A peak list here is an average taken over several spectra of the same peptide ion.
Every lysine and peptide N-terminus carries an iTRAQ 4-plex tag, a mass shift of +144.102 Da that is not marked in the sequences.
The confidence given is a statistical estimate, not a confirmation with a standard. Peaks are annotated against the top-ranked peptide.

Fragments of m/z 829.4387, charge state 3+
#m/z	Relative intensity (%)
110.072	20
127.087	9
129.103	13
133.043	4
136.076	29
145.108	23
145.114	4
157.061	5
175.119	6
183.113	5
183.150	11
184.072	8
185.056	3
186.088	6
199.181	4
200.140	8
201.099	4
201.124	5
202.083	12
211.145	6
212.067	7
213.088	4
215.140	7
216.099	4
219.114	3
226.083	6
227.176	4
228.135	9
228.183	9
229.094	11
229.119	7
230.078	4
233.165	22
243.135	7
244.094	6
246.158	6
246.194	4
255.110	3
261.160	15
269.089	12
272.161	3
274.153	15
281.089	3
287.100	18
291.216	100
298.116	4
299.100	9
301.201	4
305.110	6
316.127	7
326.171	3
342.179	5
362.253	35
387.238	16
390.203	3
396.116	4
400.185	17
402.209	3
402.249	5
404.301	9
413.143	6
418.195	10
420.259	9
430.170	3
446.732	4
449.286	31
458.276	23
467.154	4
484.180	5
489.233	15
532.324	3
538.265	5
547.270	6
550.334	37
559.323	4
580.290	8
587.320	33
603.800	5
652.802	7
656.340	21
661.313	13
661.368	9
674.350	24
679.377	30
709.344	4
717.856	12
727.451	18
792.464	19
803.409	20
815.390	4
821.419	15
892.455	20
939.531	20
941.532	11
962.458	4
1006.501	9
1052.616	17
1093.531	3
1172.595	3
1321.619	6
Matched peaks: 145.108: tag ion, 184.072: int(NS-H2O), 186.088: int(AN), 199.181: int(IL-CO), 200.140: int(NI-CO), 201.099: int(NN-CO), 202.083: int(NS), 215.140: int(IE-CO), 219.114: int(FA), 227.176: int(IL), 228.135: int(NI), 229.094: int(NN), 233.165: int(LF-CO), 243.135: int(IE), 246.158: a1, 261.160: int(LF), 274.153: b1, 291.216: y1, 298.116: int(NSN-H2O), 316.127: int(NSN), 342.179: int(NNI), 362.253: y2, 387.238: b2, 390.203: int(FIE), 430.170: int(NSNN), 449.286: y3, 458.276: b3, 532.324: y4-H2O, 550.334: y4, 559.323: a4, 587.320: b4, 656.340: b5-H2O, 661.368: y5-H2O, 674.350: b5, 679.377: y5, 792.464: y6, 803.409: b6-H2O, 821.419: b6, 892.455: b7, 939.531: y7, 1006.501: b8, 1052.616: y8, 1093.531: b9, 1321.619: b11
Interpretation: ELAESFANSNNILFIETSAK, almost certain, 99%
Modifications: only the fixed ones
Chemical formula: C105[13C]6H176N26[15N]2O36
Bonds covered: 18 of 19
Residues the ladder does not order: none

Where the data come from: In terms of species, the sample is from Plasmodium falciparum. Frag. method: HCD.